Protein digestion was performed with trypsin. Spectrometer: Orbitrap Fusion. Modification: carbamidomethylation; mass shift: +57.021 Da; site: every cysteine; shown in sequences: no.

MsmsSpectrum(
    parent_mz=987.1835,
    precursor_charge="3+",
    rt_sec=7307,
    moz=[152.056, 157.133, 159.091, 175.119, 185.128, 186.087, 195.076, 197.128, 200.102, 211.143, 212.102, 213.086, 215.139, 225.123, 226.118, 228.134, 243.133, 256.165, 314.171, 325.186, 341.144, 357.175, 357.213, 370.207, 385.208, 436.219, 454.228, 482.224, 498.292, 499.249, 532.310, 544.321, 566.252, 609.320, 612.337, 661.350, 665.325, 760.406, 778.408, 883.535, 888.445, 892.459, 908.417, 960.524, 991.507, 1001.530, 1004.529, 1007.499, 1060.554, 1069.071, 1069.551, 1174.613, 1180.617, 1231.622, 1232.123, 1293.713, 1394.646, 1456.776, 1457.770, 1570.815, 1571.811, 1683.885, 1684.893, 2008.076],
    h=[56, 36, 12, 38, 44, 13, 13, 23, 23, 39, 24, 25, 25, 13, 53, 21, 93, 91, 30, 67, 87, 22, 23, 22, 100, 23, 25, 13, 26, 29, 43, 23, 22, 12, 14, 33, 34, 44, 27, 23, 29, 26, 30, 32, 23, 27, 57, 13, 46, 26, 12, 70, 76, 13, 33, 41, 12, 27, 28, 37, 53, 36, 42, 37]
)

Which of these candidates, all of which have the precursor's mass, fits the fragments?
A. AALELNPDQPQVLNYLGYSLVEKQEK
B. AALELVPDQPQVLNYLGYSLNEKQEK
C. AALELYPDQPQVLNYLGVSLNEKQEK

Choice A, AALELNPDQPQVLNYLGYSLVEKQEK. In terms of matched b and y ions, the counts are 17 for A, 6 for B and 6 for C.

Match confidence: near certain
Marked peaks: 256.165 = b3, 314.171 = internal ALE, 325.186 = internal LNP, 341.144 = internal PDQ, 357.175 = internal ELN, 357.213 = a4, 385.208 = b4, 454.228 = internal ELNP, 498.292 = b5, 532.310 = y4, 612.337 = b6, 661.350 = y5, 665.325 = internal PDQPQV, 760.406 = y6, 960.524 = y8, 1004.529 = y17²⁺, 1174.613 = y20²⁺, 1180.617 = y10, 1231.622 = y21²⁺, 1232.123 = y21²⁺+i, 1293.713 = y11, 1456.776 = y12, 1457.770 = y12+i, 1570.815 = y13, 1571.811 = y13+i, 1683.885 = y14, 1684.893 = y14+i, 2008.076 = y17